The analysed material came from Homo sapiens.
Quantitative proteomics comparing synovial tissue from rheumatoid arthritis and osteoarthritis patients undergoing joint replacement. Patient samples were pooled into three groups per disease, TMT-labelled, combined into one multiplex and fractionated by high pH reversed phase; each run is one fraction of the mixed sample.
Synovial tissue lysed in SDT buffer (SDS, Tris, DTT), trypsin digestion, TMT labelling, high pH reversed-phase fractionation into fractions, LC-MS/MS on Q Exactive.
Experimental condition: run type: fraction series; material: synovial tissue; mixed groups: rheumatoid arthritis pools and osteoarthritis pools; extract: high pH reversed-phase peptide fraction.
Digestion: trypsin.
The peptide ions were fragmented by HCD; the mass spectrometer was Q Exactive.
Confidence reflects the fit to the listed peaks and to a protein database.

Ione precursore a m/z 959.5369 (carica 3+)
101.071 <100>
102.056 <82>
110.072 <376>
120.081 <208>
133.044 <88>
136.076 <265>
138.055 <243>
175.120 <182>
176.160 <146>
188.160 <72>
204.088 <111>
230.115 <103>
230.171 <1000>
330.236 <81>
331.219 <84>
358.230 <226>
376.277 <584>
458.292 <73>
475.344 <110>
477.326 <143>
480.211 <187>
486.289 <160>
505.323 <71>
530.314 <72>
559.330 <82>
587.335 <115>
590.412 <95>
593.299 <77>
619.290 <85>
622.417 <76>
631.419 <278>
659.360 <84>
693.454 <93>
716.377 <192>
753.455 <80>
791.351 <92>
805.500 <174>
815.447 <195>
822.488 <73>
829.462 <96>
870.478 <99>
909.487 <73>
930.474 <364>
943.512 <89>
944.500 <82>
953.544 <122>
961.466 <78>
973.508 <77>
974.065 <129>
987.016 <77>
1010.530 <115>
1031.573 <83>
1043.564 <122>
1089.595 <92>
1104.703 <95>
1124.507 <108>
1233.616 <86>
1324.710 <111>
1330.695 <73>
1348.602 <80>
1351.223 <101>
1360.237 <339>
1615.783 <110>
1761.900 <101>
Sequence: [TMT6plex]-QQTLDDLQAEEDK[TMT6plex]VNTLTK[TMT6plex] - 99%
Chemical formula: C115[13C]12H213N28[15N]3O43; Explained intensity: 47%; Bonds covered: 13 of 18; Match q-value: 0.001; Observed mass: 2875.589 Da; Termini: one end was not made by the enzyme; Stretches of unproven order: L4-D5, Q8-E10, E11-D12, N15-T16
Matched peaks:
101.071 <100> <imm Q>
102.056 <82> <imm E>
110.072 <376> <none>
120.081 <208> <none>
133.044 <88> <none>
136.076 <265> <none>
138.055 <243> <none>
175.120 <182> <none>
176.160 <146> <none>
188.160 <72> <none>
204.088 <111> <none>
230.115 <103> <none>
230.171 <1000> <intact tag>
330.236 <81> <a1>
331.219 <84> <none>
358.230 <226> <b1>
376.277 <584> <y1>
458.292 <73> <a2>
475.344 <110> <none>
477.326 <143> <y2>
480.211 <187> <none>
486.289 <160> <b2>
505.323 <71> <none>
530.314 <72> <none>
559.330 <82> <none>
587.335 <115> <b3>
590.412 <95> <y3>
593.299 <77> <none>
619.290 <85> <none>
622.417 <76> <y7-H2O^2>
631.419 <278> <y7^2>
659.360 <84> <none>
693.454 <93> <none>
716.377 <192> <none>
753.455 <80> <y9^2>
791.351 <92> <none>
805.500 <174> <y5>
815.447 <195> <b5>
822.488 <73> <none>
829.462 <96> <none>
870.478 <99> <none>
909.487 <73> <none>
930.474 <364> <b6>
943.512 <89> <none>
944.500 <82> <none>
953.544 <122> <prec-H2O^3>
961.466 <78> <none>
973.508 <77> <none>
974.065 <129> <y13^2>
987.016 <77> <b13^2>
1010.530 <115> <none>
1031.573 <83> <y14^2>
1043.564 <122> <b7>
1089.595 <92> <none>
1104.703 <95> <none>
1124.507 <108> <none>
1233.616 <86> <none>
1324.710 <111> <none>
1330.695 <73> <none>
1348.602 <80> <none>
1351.223 <101> <none>
1360.237 <339> <none>
1615.783 <110> <b12>
1761.900 <101> <none>